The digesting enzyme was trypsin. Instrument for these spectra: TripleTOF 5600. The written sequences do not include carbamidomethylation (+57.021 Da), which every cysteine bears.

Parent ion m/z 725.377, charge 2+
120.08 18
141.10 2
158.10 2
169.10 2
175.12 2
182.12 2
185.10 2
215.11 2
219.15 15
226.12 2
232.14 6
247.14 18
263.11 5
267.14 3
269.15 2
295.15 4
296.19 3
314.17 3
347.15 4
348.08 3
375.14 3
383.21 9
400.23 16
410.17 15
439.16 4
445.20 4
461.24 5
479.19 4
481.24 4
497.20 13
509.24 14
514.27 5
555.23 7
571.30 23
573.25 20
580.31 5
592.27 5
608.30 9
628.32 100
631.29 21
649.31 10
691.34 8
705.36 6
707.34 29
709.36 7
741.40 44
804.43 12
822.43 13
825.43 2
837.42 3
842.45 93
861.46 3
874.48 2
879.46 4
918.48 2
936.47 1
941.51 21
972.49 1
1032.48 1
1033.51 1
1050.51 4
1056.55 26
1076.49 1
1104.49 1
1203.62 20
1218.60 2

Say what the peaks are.
232.14: y2 +GR, 400.23: y4 +PA, 514.27: y5 +N, 571.30: y6 +G, 628.32: y7 +G, 741.40: y8 +I, 842.45: y9 +T, 941.51: y10 +V, 1056.55: y11 +D, 1203.62: y12 +F, 247.14: b2 +VF, 509.24: b4 +FD, 608.30: b5 +V, 709.36: b6 +T, 822.43: b7 +I, 879.46: b8 +G, 936.47: b9 +G, 1050.51: b10 +N, 1218.60: b12 +PA, 383.21: y4-NH3, 825.43: y9-NH3, 691.34: b6-H2O, 804.43: b7-H2O, 861.46: b8-H2O, 918.48: b9-H2O, 1033.51: b10-NH3, 219.15: a2, 481.24: a4, 580.31: a5, 141.10: int. PA-CO, 169.10: int. PA, 410.17: int. FFD, 120.08: imm(F)

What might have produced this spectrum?
1. VFFDVTIGGNPAGR 0.99

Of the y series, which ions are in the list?
y2, y4, y5, y6, y7, y8, y9, y10, y11 and y12.

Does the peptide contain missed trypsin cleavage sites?
No.

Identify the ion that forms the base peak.
The ion y7 accounts for m/z 628.32: the last 7 residues (GGNPAGR), charge 1+.

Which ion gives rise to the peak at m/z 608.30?
The signal at m/z 608.30 is annotated b5: the first 5 residues (VFFDV), charge 1+.